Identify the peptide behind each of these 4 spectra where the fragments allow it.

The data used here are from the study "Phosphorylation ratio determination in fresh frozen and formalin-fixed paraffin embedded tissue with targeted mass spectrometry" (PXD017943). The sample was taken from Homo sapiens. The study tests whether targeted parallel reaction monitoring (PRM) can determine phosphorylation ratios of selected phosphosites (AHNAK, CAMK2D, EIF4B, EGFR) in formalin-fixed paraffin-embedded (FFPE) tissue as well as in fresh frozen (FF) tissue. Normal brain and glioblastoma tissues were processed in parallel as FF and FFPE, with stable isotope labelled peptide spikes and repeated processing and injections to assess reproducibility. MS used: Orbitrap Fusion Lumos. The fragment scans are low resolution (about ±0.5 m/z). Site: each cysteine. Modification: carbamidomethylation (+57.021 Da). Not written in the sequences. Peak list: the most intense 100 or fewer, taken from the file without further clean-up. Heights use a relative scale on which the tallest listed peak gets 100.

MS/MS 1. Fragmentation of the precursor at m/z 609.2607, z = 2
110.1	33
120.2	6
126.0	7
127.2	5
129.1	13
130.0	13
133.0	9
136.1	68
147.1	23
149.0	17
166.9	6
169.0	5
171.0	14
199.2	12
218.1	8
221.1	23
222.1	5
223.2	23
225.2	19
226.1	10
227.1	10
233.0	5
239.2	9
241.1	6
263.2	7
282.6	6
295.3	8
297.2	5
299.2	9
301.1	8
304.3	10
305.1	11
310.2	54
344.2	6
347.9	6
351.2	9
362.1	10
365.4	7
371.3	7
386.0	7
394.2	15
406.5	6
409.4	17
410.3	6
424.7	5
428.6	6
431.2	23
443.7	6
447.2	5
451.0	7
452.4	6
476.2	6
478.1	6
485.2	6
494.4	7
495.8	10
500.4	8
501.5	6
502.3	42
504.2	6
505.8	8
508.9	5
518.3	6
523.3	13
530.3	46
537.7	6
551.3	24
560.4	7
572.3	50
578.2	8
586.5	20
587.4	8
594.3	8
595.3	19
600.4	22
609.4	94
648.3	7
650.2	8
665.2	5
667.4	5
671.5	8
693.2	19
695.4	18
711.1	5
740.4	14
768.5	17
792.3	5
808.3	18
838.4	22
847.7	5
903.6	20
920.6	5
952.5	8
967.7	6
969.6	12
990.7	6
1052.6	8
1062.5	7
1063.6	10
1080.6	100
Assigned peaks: 129.1 -> y1-H2O | 136.1 -> imm(Y) | 147.1 -> y1 | 199.2 -> b2-H2O | 310.2 -> y2 | 362.1 -> b3-H2O | 409.4 -> y3 | 410.3 -> y3 13C | 495.8 -> y8-H3PO4(2+) | 572.3 -> y4 | 600.4 -> precursor-H2O(2+) | 671.5 -> y5 | 740.4 -> y6-H3PO4 | 838.4 -> y6 | 903.6 -> y7-H3PO4 | 990.7 -> y8-H3PO4
Sequences that fit: {"ESYS(ph)VYVYK": 0.95}
PTMs: phosphorylation on S4; Theoretical neutral mass: 1216.5053 Da

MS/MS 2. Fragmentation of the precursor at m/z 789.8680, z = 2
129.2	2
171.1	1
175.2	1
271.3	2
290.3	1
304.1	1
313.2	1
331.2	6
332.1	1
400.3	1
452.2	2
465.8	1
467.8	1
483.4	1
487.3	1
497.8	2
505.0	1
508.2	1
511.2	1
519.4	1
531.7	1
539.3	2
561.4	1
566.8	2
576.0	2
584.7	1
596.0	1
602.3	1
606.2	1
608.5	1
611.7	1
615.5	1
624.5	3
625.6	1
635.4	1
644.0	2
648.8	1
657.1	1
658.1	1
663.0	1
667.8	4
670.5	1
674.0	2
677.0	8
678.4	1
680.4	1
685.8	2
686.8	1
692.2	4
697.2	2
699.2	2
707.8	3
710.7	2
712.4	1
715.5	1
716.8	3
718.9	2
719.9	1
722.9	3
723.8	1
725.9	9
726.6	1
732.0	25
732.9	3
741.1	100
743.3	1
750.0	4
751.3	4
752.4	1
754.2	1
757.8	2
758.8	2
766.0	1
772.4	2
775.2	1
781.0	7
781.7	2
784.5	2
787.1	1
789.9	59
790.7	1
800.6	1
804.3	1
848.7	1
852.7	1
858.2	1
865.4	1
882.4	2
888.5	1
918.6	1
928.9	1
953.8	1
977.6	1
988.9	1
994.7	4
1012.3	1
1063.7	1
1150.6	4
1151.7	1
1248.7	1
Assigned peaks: none
Sequences that fit: none found

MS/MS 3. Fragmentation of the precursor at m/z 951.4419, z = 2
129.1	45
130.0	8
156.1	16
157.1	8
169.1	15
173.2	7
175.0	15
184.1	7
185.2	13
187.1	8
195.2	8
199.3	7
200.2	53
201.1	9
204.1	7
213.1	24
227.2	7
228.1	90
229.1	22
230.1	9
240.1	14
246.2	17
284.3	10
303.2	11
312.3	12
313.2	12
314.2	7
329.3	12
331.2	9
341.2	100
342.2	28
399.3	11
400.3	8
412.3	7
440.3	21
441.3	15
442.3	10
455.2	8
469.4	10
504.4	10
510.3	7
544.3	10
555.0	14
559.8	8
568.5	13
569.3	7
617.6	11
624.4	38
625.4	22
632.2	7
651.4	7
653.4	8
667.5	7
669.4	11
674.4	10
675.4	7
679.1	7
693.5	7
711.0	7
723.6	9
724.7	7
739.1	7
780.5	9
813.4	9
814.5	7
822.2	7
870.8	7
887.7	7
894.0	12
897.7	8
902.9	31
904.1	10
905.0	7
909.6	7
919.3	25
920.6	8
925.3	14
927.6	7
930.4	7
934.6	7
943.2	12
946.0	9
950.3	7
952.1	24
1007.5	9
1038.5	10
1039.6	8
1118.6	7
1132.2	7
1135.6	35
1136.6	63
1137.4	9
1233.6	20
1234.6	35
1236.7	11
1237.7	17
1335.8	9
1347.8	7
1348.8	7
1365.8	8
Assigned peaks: 175.0 -> y1 | 200.2 -> a2 | 228.1 -> b2 | 312.3 -> y2 | 313.2 -> a3 | 341.2 -> b3 | 399.3 -> y3 | 412.3 -> a4 | 440.3 -> b4 | 504.4 -> y8(2+) | 510.3 -> y4-NH3 | 568.5 -> b5 or y10-H3PO4(2+) | 624.4 -> y5 | 651.4 -> b6-H2O | 669.4 -> b6 | 693.5 -> y6-H3PO4 | 902.9 -> precursor-H3PO4(2+) | 909.6 -> y8-H3PO4 | 920.6 -> y7 | 1007.5 -> y8 | 1038.5 -> y9-H3PO4 | 1039.6 -> y9-H3PO4 13C | 1118.6 -> y9-H2O | 1135.6 -> y10-H3PO4 | 1136.6 -> y9 | 1137.4 -> y9 13C | 1233.6 -> y10 | 1236.7 -> y11-H3PO4
Sequences that fit: {"NILVQTPESES(ph)PQSHR": 0.90, "NILVQTPES(ph)ESPQSHR": 0.05}
These differ only in where the modification sits.
PTMs: phosphorylation on S11; Theoretical neutral mass: 1900.8680 Da

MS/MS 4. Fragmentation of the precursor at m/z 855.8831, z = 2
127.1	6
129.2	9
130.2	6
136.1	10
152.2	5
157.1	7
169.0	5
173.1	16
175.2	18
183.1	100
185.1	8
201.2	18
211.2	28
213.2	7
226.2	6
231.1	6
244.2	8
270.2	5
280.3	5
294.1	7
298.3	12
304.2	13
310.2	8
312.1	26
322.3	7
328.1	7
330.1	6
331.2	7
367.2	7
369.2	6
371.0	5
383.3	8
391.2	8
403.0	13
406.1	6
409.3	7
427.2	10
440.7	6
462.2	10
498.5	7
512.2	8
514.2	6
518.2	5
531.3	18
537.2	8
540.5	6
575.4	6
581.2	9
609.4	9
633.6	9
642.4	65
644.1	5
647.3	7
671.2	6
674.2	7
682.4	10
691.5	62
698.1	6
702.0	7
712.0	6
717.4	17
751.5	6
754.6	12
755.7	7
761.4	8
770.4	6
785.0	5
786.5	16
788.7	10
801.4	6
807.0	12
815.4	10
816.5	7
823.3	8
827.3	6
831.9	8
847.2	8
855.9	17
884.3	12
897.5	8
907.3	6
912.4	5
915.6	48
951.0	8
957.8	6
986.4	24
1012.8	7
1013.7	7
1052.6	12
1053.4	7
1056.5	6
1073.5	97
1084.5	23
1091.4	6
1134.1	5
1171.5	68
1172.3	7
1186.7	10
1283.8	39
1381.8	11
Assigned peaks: 157.1 -> y1-H2O | 173.1 -> a2 | 175.2 -> y1 | 183.1 -> b2-H2O | 201.2 -> b2 | 304.2 -> y2 | 312.1 -> b3-H2O | 330.1 -> b3 | 409.3 -> b4-H2O | 427.2 -> b4 | 531.3 -> y4 | 540.5 -> b5 | 609.4 -> b6-H2O | 642.4 -> y12-H3PO4(2+) or y5-H2O | 682.4 -> y12-H2O(2+) | 691.5 -> y12(2+) | 717.4 -> y6 | 786.5 -> y7-H3PO4 | 827.3 -> b8 | 847.2 -> precursor-H2O(2+) | 884.3 -> y7 | 915.6 -> y8-H3PO4 | 986.4 -> y9-H3PO4 | 1073.5 -> y10-H3PO4 | 1084.5 -> y9 | 1171.5 -> y10 | 1186.7 -> y11-H3PO4 | 1283.8 -> y12-H3PO4 | 1381.8 -> y12
Sequences that fit: {"VTEPISAES(ph)GEQVER": 0.99}
PTMs: phosphorylation on S9; Theoretical neutral mass: 1709.7509 Da